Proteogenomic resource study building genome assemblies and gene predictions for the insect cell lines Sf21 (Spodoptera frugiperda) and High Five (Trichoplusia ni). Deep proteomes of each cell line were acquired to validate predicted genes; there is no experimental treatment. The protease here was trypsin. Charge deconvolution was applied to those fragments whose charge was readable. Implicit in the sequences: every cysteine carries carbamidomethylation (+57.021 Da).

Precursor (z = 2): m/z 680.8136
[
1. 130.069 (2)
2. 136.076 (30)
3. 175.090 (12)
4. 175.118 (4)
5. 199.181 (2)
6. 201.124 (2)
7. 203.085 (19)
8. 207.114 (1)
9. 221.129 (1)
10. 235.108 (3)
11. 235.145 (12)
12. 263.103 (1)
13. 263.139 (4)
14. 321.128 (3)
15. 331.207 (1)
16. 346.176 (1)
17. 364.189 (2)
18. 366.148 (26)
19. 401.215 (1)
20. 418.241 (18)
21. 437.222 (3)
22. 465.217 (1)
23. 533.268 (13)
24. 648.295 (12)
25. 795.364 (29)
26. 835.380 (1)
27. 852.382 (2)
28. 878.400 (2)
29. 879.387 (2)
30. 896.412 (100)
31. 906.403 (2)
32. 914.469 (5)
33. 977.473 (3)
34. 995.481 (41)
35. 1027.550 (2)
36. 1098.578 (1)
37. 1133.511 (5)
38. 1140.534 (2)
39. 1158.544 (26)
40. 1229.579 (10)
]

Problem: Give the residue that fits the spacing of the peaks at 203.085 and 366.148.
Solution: Spacing 163.063 -> tyrosine (Y), residue mass 163.063.

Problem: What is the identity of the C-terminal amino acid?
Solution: Arginine (R).

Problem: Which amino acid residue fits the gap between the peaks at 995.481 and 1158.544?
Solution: The spacing comes out at 163.063. That corresponds to tyrosine (Y), residue mass 163.063.

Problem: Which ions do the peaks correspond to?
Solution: 175.12 y1 | 331.21 y3 | 418.24 y4 | 533.27 y5 | 648.30 y6 | 795.36 y7 | 896.41 y8 | 995.48 y9 | 1158.54 y10 | 1229.58 y11 | 203.09 b2 | 366.15 b3 | 465.22 b4 | 401.22 y4-NH3 | 878.40 y8-H2O | 879.39 y8-NH3 | 977.47 y9-H2O | 1140.53 y10-H2O | 175.09 a2 | 437.22 a4 | 201.12 VT internal | 207.11 AY-CO internal | 235.11 AY internal | 235.15 YV-CO internal | 263.10 FD internal | 263.14 YV internal | 346.18 YVT-H2O internal | 364.19 YVT internal | 136.08 imm Y

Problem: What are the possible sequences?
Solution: MAYVTFDDSGVR, firm

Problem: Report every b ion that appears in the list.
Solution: b2, b3 and b4.